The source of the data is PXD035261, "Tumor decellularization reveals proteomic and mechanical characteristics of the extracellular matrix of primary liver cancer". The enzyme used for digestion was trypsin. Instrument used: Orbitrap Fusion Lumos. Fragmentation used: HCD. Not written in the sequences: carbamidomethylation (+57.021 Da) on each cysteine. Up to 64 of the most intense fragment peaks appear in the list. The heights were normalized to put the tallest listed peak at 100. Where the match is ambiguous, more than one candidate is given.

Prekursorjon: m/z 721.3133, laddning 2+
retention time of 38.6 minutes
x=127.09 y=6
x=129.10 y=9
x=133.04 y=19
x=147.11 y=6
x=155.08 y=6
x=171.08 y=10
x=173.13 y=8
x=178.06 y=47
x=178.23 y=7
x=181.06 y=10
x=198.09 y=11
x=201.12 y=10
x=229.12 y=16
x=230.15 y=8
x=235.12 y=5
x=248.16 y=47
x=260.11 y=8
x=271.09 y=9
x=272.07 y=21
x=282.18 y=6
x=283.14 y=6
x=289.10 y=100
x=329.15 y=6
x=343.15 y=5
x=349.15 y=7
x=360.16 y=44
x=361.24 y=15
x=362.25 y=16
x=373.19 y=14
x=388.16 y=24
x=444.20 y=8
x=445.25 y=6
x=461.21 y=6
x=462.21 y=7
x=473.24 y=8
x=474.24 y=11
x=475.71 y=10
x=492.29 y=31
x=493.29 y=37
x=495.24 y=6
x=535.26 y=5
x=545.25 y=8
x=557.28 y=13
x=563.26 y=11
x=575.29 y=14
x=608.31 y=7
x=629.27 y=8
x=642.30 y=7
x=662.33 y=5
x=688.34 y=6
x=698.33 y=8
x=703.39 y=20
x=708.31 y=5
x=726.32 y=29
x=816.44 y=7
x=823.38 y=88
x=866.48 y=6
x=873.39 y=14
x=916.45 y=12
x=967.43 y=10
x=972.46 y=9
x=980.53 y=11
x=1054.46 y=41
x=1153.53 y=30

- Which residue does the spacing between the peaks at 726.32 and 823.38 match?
  That is a gap of 97.06, so it matches proline (P) (residue mass 97.05).

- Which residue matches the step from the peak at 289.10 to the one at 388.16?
  The residue mass of valine (V) is 99.07, which matches the gap of 99.06.

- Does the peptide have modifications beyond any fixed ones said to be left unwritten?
  No modifications to list.

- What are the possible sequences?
  CQVSGSPPHYFY
Estimated confidence: secure, 99%
Next best: none

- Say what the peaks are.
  {"329.15": "y2", "629.27": "y4", "726.32": "y5", "823.38": "y6", "967.43": "y8", "1054.46": "y9", "1153.53": "y10", "289.10": "b2", "388.16": "b3", "475.71": "b9++", "271.09": "b2-H2O", "272.07": "b2-NH3", "133.04": "a1", "495.24": "int(PPHY)", "545.25": "int(PHYF)", "642.30": "int(PPHYF)"}